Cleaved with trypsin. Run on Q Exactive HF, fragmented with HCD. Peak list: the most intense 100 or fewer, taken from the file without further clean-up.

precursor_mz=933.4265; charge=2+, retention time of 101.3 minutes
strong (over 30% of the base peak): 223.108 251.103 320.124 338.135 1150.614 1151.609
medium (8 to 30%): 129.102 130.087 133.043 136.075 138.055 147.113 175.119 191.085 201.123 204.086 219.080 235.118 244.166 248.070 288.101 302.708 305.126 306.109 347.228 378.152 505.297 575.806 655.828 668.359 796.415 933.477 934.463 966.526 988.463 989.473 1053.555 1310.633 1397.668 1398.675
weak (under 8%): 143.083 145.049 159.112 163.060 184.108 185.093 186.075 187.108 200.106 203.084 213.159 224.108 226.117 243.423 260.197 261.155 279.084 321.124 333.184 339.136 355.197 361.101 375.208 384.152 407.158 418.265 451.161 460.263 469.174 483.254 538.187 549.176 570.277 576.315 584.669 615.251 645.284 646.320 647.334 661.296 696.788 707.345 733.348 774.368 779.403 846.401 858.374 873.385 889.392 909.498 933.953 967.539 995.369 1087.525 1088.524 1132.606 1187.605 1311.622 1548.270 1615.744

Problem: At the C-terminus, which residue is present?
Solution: Lysine (K)

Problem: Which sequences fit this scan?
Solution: SYSMSC[Carbamidomethyl]PSGLQYSASLK [99%]

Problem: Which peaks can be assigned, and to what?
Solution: 129.10 y1-H2O; 130.09 y1-NH3; 133.04 immonium C(cam); 136.08 immonium Y; 147.11 y1; 185.09 internal PS; 191.09 internal SM-CO; 201.12 internal SL; 219.08 internal SM; 223.11 a2; 248.07 internal SC[Carbamidomethyl]; 251.10 b2; 260.20 y2; 288.10 internal SMS-H2O; 306.11 internal SMS; 320.12 b3-H2O; 338.14 b3; 339.14 b3 isotope; 347.23 y3; 355.20 internal PSGL; 418.27 y4; 451.16 b4-H2O; 469.17 b4; 483.25 internal PSGLQ; 505.30 y5; 575.81 y11++; 646.32 internal PSGLQY; 655.83 y12++; 668.36 y6; 796.42 y7; 909.50 y8; 966.53 y9; 1053.56 y10; 1132.61 y11-H2O; 1150.61 y11; 1151.61 y11 isotope; 1310.63 y12; 1397.67 y13; 1398.68 y13 isotope; 1615.74 y15